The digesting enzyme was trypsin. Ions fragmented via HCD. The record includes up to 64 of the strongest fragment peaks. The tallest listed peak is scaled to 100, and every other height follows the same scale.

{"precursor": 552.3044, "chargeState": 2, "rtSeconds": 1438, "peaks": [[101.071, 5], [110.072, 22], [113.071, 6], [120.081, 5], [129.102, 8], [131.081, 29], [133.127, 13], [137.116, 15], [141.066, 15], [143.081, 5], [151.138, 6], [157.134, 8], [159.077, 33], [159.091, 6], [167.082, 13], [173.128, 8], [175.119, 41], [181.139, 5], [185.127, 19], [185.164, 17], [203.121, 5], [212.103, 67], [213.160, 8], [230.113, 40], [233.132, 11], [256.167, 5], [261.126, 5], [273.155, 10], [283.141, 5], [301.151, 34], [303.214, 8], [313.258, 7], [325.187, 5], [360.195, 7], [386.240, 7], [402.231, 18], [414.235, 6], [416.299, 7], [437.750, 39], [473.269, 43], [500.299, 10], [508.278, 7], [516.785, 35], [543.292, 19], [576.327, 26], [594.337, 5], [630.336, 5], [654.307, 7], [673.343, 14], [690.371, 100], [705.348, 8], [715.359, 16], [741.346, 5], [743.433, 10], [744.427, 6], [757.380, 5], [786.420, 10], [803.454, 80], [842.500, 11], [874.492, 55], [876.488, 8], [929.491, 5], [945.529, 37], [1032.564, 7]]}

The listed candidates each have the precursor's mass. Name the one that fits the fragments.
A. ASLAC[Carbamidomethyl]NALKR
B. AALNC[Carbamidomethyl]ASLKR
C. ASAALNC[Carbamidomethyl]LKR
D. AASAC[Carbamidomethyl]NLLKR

C, sequence ASAALNC[Carbamidomethyl]LKR. Matched b and y ion counts: 9 for A, 8 for B, 18 for C and 13 for D.

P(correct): 99%
Marked peaks: y1 (175.119), y2 (303.214), y3 (416.299), y4 (576.327), y5 (690.371), y6 (803.454), y6++ (402.231), y7 (874.492), y7++ (437.750), y8 (945.529), y8++ (473.269), y9 (1032.564), y9++ (516.785), b2 (159.077), b3 (230.113), b4 (301.151), b5 (414.235), b9 (929.491), y5-NH3 (673.343), b2-H2O (141.066), b3-H2O (212.103), b4-H2O (283.141), a2 (131.081), a4 (273.155), a5 (386.240), parent-H2O++ (543.292), int AA (143.081), int AL-CO (157.134), int AL (185.127), int AAL (256.167)